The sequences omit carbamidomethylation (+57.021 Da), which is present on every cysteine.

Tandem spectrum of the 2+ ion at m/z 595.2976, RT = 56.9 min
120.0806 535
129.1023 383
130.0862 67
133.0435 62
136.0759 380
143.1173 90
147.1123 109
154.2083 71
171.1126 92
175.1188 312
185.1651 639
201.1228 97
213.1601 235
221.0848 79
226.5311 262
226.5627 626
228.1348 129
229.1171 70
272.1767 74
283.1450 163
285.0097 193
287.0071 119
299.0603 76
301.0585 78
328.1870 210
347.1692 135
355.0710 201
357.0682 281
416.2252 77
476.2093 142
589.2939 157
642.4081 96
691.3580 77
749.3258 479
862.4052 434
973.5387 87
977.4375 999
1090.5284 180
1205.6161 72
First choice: VLDLCIEGDR, very high
Formula: C49H84N14O18S
Assigned peaks: y1 (175.1188) | y3 (347.1692) | y4 (476.2093) | y5 (589.2939) | y6 (749.3258) | y7 (862.4052) | y8 (977.4375) | y9 (1090.5284) | b2 (213.1601) | b3 (328.1870) | a2 (185.1651) | LD-CO internal (201.1228) | LD internal (229.1171) | immonium C(cam) (133.0435)

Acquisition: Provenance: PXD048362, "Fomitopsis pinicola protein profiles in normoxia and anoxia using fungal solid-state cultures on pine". The sample under study is from Fomitopsis pinicola. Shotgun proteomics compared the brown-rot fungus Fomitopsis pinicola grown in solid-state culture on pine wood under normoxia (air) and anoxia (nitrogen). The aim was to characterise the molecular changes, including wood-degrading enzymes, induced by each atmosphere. The protease used was trypsin. Acquisition instrument: Orbitrap Exploris 480.